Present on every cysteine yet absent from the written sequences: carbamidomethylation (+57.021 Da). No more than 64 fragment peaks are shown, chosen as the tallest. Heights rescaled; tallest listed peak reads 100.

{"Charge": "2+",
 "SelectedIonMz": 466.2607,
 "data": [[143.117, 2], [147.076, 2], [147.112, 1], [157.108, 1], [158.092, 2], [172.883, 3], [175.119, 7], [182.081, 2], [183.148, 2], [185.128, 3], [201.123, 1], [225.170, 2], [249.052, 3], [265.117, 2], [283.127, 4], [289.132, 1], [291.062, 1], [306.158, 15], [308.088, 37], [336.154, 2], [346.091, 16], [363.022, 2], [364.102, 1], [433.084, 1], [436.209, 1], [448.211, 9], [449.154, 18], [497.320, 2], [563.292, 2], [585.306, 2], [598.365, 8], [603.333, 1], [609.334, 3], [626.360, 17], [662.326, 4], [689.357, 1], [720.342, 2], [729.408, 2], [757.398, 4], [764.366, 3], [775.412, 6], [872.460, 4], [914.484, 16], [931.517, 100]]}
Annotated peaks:
* 175.119 = y1
* 306.158 = y2
* 662.326 = y5
* 775.412 = y6
* 497.320 = b4
* 626.360 = b5
* 757.398 = b6
* 157.108 = y1-H2O
* 158.092 = y1-NH3
* 289.132 = y2-NH3
* 609.334 = b5-NH3
* 598.365 = a5
* 729.408 = a6
* 931.517 = precursor
Best candidate: RILNEMR 99%
Theoretical neutral mass: 930.5069 Da | Precursor error: -0.1 ppm | Matched intensity: 55% | Neutral mass: 930.507 Da

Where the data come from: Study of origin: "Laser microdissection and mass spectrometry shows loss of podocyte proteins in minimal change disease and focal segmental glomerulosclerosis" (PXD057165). Taxon: Homo sapiens. The sample: material: kidney glomeruli (laser-microdissected, FFPE biopsy); clinical group: control (time zero kidney transplant). Digested with trypsin. The mass spectrometer used for acquisition was Q Exactive.